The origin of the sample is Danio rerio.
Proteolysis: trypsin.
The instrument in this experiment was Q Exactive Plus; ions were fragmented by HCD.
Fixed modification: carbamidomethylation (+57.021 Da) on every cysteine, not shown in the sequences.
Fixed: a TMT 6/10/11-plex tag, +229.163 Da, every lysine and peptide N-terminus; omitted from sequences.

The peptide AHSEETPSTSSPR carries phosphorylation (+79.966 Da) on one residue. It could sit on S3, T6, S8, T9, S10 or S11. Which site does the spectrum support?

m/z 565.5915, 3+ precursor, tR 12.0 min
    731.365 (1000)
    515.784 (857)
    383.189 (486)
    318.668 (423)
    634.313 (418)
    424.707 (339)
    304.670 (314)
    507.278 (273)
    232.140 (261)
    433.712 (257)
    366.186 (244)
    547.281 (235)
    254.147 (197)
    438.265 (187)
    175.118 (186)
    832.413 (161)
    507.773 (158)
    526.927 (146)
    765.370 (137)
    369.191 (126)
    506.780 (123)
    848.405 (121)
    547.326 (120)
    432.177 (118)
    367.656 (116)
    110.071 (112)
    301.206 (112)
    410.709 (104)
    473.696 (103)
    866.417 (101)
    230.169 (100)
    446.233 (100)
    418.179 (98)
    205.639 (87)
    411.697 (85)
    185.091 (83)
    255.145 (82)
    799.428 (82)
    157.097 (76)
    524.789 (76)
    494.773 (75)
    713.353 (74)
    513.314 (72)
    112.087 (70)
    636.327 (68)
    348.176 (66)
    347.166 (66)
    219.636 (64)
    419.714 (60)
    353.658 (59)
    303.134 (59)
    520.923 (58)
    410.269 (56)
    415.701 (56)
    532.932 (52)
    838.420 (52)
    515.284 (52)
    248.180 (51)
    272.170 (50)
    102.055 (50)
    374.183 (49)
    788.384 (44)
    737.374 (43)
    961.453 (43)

S3 bears the modification, and the peptide is AHS(ph)EETPSTSSPR. A fit to b4^2+ at 367.656, b5^2+ at 432.177 and y8 at 832.413 is obtained with S3 and not with T6. The modification must be on S3, not on S8, to fit y7^2+ at 366.186, y6 at 634.313 and y7 at 731.365. Ion evidence (y7^2+ at 366.186, y6 at 634.313 and y7 at 731.365) fits S3, not T9.

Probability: 0.99
Fragment annotation: 731.365 [y7], 383.189 [b5-98^2+], 318.668 [b4-98^2+], 634.313 [y6], 433.712 [b6-98^2+], 366.186 [y7^2+], 547.281 [y5], 254.147 [b3-98^2+], 438.265 [b2], 175.118 [y1], 832.413 [y8], 765.370 [b5-98], 432.177 [b5^2+], 367.656 [b4^2+], 110.071 [imm. H], 301.206 [b1], 473.696 [b6-18^2+], 866.417 [b6-98], 230.169 [whole tag], 446.233 [y4], 185.091 [int(PS)], 255.145 [y2-17], 157.097 [int(PS-28)], 713.353 [y7-18], 112.087 [imm. R-17], 636.327 [b4-98], 219.636 [b2^2+], 303.134 [b3^2+], 410.269 [a2], 532.932 [prec-98^3+], 272.170 [y2], 102.055 [imm. E], 961.453 [y9]